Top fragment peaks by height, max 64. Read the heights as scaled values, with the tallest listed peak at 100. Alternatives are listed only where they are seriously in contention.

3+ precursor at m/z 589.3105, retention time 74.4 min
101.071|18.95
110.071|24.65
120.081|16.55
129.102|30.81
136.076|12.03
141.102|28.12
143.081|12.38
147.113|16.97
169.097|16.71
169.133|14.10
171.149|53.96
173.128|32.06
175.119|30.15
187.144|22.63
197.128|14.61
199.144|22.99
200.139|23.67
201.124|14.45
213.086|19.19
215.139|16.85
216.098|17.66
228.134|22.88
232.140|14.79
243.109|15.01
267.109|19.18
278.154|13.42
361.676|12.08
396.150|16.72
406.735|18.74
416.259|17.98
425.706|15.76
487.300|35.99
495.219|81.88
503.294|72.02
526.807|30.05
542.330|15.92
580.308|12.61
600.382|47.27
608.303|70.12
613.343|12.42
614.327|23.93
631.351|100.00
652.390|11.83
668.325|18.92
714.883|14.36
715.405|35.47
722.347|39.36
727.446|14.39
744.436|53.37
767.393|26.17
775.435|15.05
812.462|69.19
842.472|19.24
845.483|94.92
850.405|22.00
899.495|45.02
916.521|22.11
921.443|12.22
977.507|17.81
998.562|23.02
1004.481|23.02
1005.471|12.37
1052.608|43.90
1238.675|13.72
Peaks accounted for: 101.07: imm Q, 110.07: imm H, 175.12: y1+, 187.14: internal TI-CO, 197.13: internal TI-H2O, 200.14: internal IN-CO, 215.14: internal TI, 216.10: internal QS, 228.13: internal IN, 232.14: y2+, 243.11: internal NQ, 267.11: b2+, 361.68: b6++, 396.15: b3+, 416.26: y4+, 425.71: b7++, 495.22: b4+, 503.29: y5+, 580.31: a5+, 608.30: b5+, 613.34: y6-H2O+, 614.33: y6-NH3+, 631.35: y6+, 722.35: b6+, 744.44: y7+, 845.48: y8+, 850.41: b7+, 899.50: y9-NH3+, 916.52: y9+, 921.44: b8+, 1004.48: b9-H2O+, 1005.47: b9-NH3+
Best hit: HEEVINQATIQSALGR
Confidence: 99%
Monoisotopic mass: 1764.9119 Da; Mass error: -1.2 ppm; Backbone bonds with an ion: 13 of 15; Protein match: Protein translocase subunit SecD (secD, Q9KTY7); Position in protein: 391-406

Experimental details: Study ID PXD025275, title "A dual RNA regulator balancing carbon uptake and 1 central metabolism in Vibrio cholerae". The sample under study is from Vibrio cholerae O1 biovar El Tor str. N16961. Anti-FLAG co-immunoprecipitation from mid-log LB cultures; SP3 cleanup, reduction, alkylation, trypsin digestion; nanoLC on Acclaim PepMap C18 (50 cm) coupled to Q Exactive Plus; Proteome Discoverer SequestHT search. Sample details: material: cell lysate immunoprecipitate; genotype: wild type with empty vector control; treatment: anti-FLAG pull-down; medium: LB; time: mid-log phase. Digestion enzyme: trypsin. Precursors were fragmented using HCD; instrument: Q Exactive Plus.